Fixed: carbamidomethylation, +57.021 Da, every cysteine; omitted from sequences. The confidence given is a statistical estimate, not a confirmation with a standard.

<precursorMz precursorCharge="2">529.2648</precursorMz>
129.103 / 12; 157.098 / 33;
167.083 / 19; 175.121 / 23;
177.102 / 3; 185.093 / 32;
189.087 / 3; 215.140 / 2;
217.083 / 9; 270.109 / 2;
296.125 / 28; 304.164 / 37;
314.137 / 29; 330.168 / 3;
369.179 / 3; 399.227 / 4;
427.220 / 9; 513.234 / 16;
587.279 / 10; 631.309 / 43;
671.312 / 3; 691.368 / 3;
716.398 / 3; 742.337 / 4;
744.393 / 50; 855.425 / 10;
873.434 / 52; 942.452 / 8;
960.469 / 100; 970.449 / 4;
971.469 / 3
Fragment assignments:
- a2, 157.098
- b2-H2O, 167.083
- y1, 175.121
- b2, 185.093
- internal SE-CO, 189.087
- internal LT, 215.140
- internal SE, 217.083
- b3-H2O, 296.125
- y2, 304.164
- b3, 314.137
- internal SEL, 330.168
- a4, 399.227
- b4, 427.220
- y4-NH3, 513.234
- y5, 631.309
- y6, 744.393
- y7-H2O, 855.425
- y7, 873.434
- y8-H2O, 942.452
- y8, 960.469
Best hit: PSELTPEER (confidence 0.99)
Modifications: none
Chemical formula: C44H72N12O18
Theoretical neutral mass: 1056.5088 Da
Precursor mass error: +5.9 ppm
Explained intensity: 91%
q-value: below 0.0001
Neutral mass: 1056.515 Da

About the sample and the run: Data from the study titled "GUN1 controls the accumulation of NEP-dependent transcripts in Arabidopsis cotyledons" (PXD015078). The sample under study is from Arabidopsis thaliana. Recorded for this sample: strain: Col-0; genotype: wild type; material: seedlings (cotyledons); treatment: lincomycin; time: 6 days after sowing; extract: soluble protein fraction. The protein sample was treated with trypsin for digestion. Instrument | Q Exactive.